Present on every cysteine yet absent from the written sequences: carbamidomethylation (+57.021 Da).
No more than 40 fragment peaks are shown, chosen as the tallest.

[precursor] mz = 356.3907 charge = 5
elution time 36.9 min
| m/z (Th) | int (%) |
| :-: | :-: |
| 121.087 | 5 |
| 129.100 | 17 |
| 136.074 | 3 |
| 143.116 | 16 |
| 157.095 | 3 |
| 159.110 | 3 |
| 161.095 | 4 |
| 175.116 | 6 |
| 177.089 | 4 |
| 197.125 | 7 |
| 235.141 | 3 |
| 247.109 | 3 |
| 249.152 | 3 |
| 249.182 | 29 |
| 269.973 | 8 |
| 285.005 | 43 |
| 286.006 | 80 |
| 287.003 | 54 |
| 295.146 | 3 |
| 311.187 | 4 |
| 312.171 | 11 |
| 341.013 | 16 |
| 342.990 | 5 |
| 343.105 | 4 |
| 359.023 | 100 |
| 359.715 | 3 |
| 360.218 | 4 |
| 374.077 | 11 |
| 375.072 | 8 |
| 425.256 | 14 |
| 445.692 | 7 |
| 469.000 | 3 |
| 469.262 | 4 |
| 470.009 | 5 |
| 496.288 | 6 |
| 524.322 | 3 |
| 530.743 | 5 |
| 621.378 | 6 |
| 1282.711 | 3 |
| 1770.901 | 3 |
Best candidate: GLHYLHSHDPPVIHR
P(correct): 0.90
Theoretical neutral mass: 1776.9172 Da | Matched intensity: 14% | Bond coverage: 6 of 14 | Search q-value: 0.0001 | Measured neutral mass: 1776.917 Da
Interpreted peaks: Y immonium at 136.074, a2 at 143.116, y1 at 175.116, y2-NH3 at 295.146, y5++ at 311.187, y2 at 312.171, y6++ at 359.715, y3 at 425.256, y4 at 524.322, b9++ at 530.743, y5 at 621.378

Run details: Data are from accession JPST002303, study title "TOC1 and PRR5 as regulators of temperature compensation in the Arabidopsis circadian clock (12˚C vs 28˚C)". Taxon: Arabidopsis thaliana. Peptides were generated by digestion with trypsin. These are HCD spectra acquired on Orbitrap Exploris 480.